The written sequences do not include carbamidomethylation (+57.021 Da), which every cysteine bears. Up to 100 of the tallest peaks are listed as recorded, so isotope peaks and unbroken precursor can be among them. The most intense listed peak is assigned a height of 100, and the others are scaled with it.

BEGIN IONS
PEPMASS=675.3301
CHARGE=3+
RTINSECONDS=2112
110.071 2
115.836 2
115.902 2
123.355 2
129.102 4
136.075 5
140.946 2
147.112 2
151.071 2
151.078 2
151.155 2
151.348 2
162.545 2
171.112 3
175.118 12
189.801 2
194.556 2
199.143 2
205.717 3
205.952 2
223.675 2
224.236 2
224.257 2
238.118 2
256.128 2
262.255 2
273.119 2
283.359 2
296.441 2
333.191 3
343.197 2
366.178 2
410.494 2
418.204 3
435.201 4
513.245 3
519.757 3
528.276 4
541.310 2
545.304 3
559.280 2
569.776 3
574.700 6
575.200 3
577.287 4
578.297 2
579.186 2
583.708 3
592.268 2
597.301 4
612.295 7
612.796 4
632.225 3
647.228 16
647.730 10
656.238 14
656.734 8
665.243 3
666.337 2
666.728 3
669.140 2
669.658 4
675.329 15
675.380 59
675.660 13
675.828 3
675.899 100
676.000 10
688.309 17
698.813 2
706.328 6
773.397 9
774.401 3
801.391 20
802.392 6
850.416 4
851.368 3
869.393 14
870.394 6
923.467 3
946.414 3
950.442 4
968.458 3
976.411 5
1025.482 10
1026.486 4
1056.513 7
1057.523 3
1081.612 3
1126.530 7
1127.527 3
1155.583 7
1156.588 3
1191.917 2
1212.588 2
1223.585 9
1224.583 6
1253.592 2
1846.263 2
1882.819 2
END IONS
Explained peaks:
mz,ion
136.075,immonium Y
175.118,y_1
256.128,b_4-NH3^2+
435.201,y_6^2+
513.245,y_8^2+
519.757,b_9-H2O^2+
528.276,b_4
559.280,y_4-H2O
569.776,b_10-NH3^2+
577.287,y_4
612.295,y_10^2+
612.796,y_10^2+ 13C
669.658,precursor-NH3^3+
675.329,precursor^3+
675.660,precursor^3+ 13C
676.000,precursor^3+ 13C2
688.309,b_5
706.328,y_5
773.397,a_6
774.401,a_6 13C
801.391,b_6
802.392,b_6 13C
869.393,y_6
870.394,y_6 13C
950.442,y_7-H2O
968.458,y_7
1025.482,y_8
1026.486,y_8 13C
1056.513,b_9
1057.523,b_9 13C
1126.530,y_9
1127.527,y_9 13C
1155.583,b_10
1156.588,b_10 13C
1223.585,y_10
1224.583,y_10 13C
Best candidate: RLEECLPTGVYECNKR 99%
Mods: only the fixed ones
Monoisotopic mass: 2022.9615 Da
Cleavages seen: 10 of 15
Residues the ladder does not order: R1-E4, C13-K15

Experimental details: Source species: Homo sapiens. Proteins were digested with trypsin. Fragment spectra were generated by HCD and measured on Orbitrap Fusion Lumos.